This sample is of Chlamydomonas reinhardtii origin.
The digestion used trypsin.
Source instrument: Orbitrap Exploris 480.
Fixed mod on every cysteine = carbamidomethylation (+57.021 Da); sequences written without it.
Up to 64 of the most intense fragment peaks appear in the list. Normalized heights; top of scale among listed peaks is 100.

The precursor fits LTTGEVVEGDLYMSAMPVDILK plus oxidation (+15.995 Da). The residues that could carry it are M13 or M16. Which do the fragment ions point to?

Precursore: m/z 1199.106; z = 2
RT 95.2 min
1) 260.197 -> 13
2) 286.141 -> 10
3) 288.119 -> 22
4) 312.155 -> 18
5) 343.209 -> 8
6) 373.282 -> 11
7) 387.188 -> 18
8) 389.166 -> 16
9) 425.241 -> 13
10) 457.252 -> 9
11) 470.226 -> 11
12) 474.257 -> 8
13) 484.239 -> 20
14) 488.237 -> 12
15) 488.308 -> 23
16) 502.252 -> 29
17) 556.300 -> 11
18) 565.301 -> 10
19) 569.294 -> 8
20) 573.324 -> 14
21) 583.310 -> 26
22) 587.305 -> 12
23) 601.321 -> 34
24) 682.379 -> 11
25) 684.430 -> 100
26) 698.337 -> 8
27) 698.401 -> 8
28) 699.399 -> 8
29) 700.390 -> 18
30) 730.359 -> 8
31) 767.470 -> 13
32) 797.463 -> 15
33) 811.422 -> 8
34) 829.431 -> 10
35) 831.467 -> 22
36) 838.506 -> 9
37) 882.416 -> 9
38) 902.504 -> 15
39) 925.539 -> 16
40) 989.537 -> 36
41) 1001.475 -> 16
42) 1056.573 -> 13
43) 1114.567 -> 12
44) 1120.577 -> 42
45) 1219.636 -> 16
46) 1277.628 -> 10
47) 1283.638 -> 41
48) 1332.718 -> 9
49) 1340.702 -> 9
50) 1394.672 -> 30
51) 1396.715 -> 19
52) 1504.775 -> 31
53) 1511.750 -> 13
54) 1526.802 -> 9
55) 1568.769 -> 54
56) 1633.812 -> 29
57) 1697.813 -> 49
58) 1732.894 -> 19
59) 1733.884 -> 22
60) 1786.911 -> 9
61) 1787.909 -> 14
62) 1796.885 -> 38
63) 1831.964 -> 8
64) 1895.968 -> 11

Site = M16; peptide = LTTGEVVEGDLYMSAM(+15.99)PVDILK. Placement on M16 fits y7 at 831.467, y8 at 902.504 and y9 at 989.537; placement on M13 does not.

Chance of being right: 99%
Peak labels: y2 (260.197); internal GEV (286.141); internal TGE (288.119); internal PVD (312.155); y3 (373.282); internal TGEV (387.188); internal TTGE (389.166); internal PVDI (425.241); a5 (474.257); b5-18 (484.239); y4 (488.308); b5 (502.252); a6 (573.324); b6-18 (583.310); b6 (601.321); b7-18 (682.379); y6 (684.430); b7 (700.390); y7-64 (767.470); b8-18 (811.422); b8 (829.431); y7 (831.467); y8-64 (838.506); y8 (902.504); y9-64 (925.539); y9 (989.537); b10 (1001.475); y10-64 (1056.573); b11 (1114.567); y10 (1120.577); y11-64 (1219.636); b12 (1277.628); y11 (1283.638); y12-64 (1332.718); y12 (1396.715); y14-64 (1504.775); y13 (1511.750); y14 (1568.769); y15-64 (1633.812); y15 (1697.813); y16-64 (1732.894); y16-64 isotope (1733.884); y16 (1796.885); y17-64 (1831.964); y17 (1895.968)